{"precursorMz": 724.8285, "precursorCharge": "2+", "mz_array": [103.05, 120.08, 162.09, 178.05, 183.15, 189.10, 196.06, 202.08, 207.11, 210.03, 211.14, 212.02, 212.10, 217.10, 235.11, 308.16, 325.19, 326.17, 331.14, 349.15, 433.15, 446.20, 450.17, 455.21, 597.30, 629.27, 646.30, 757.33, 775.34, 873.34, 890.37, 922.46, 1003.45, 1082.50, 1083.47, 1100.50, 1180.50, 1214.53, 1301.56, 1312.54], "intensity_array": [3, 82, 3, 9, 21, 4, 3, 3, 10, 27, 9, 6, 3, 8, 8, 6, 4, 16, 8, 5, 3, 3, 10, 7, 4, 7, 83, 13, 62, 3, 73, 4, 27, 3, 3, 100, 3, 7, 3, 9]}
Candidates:
1. YANEVPHNM[Oxidation]TEK (confidence 45%)
2. YAENVPHNM[Oxidation]TEK (confidence 25%)
3. something else (confidence 30%)
Precursor neutral mass: 1447.642 Da
Interpreted peaks for the first candidate: {"y6": 775.34, "y9": 1100.50, "y10": 1214.53, "b2": 235.11, "b3": 349.15, "y6-H2O": 757.33, "y9-NH3": 1083.47, "b2-H2O": 217.10, "b3-H2O": 331.14, "a2": 207.11, "internal EVP-H2O": 308.16, "internal EVP": 326.17}

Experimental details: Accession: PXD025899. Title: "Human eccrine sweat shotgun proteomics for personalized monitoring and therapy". Species: Homo sapiens. The enzyme used for digestion was trypsin. Data were collected on Q Exactive Plus. These are deconvoluted peaks, so an ion of higher charge, the precursor included, can appear at its 1+ m/z.